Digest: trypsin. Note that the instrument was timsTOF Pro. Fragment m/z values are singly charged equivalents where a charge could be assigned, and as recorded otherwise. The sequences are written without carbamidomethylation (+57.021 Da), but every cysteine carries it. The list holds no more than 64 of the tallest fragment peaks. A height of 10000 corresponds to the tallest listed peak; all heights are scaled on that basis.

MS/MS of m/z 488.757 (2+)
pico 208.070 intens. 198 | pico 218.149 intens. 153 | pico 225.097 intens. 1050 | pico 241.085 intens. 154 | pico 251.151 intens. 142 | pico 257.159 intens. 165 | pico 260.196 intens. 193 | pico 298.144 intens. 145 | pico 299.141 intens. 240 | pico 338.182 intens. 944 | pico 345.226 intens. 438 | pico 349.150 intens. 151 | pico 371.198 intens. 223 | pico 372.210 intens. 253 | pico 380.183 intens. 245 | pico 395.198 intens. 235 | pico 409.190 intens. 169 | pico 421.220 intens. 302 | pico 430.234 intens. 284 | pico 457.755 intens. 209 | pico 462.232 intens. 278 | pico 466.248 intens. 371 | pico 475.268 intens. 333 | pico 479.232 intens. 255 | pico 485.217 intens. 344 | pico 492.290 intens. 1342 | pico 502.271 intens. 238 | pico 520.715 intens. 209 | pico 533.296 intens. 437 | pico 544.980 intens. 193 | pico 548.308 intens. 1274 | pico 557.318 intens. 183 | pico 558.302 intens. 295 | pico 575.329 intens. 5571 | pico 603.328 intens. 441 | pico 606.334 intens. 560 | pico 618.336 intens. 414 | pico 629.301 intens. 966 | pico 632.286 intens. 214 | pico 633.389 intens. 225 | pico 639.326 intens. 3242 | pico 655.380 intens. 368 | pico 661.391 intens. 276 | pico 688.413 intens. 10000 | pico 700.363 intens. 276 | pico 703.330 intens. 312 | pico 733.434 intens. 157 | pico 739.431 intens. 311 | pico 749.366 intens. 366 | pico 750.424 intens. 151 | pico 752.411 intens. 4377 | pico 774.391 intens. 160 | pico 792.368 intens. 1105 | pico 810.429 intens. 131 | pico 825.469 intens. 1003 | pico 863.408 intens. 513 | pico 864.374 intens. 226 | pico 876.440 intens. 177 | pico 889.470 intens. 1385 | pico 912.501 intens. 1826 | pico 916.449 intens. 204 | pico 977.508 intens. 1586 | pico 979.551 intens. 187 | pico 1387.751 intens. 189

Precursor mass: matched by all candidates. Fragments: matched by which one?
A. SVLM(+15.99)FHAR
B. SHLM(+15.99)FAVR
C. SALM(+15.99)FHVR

B (SHLM(+15.99)FAVR).

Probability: 0.99
Assigned peaks:
  225.097 b2
  257.159 y2-NH3
  338.182 b3
  345.226 y3
  421.220 b4-CH4SO
  475.268 y4-NH3
  479.232 internal LM(+15.99)FA
  485.217 b4
  492.290 y4
  575.329 y5-CH4SO
  632.286 b5
  639.326 y5
  688.413 y6-CH4SO
  703.330 b6
  752.411 y6
  825.469 y7-CH4SO
  889.470 y7